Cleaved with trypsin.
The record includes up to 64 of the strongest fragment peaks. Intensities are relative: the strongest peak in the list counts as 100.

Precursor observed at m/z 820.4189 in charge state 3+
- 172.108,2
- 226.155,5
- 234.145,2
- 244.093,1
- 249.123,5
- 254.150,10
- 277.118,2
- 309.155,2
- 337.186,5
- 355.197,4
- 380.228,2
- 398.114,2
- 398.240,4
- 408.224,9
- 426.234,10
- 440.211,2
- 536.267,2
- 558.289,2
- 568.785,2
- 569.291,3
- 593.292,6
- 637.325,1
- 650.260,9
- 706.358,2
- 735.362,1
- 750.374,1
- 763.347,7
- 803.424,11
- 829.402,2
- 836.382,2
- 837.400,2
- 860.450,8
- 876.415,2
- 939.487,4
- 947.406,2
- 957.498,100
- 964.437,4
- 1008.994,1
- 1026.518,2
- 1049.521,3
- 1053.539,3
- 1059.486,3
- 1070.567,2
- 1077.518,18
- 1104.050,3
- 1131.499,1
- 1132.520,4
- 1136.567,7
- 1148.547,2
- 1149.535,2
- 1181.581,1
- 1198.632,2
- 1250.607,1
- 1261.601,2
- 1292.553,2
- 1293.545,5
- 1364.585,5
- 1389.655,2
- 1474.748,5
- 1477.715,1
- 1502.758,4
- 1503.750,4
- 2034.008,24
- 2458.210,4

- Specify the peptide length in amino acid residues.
  25 amino acid residues.

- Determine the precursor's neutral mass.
  2458.235 Da, the result of (m/z minus 1.00728) times 3.

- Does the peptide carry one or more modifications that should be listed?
  No, none to report.

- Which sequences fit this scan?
  1) PGVTAPSGTSKYDQIPGPLGSQSSK - very high

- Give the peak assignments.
  226.155 is a3; 234.145 is y2; 244.093 is int(DQ); 254.150 is b3; 337.186 is b4-H2O; 355.197 is b4; 398.240 is a5; 408.224 is b5-H2O; 426.234 is b5; 536.267 is y5; 558.289 is int(PSGTSK); 593.292 is y6; 750.374 is b9-H2O; 803.424 is y8; 837.400 is b10-H2O; 860.450 is y9; 939.487 is y10-H2O; 957.498 is y10; 1008.994 is y20-NH3²⁺; 1053.539 is y11-NH3; 1070.567 is y11; 1148.547 is b24-NH3²⁺; 1181.581 is y24²⁺; 1198.632 is y12; 1261.601 is b13; 1389.655 is b14; 1474.748 is a15; 1502.758 is b15; 1503.750 is b15 isotope; 2034.008 is y20

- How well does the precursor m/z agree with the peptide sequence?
  Error +0.4 ppm vs. calculated m/z 820.4186.

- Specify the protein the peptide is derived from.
  Putative trihydroxynaphthalene reductase (tih, A7DWM6), residues 2 to 26.

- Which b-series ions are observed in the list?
  b3, b4, b5, b13, b14 and b15.

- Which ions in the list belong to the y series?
  y2, y5, y6, y8, y9, y10, y11, y12, y20 and y24.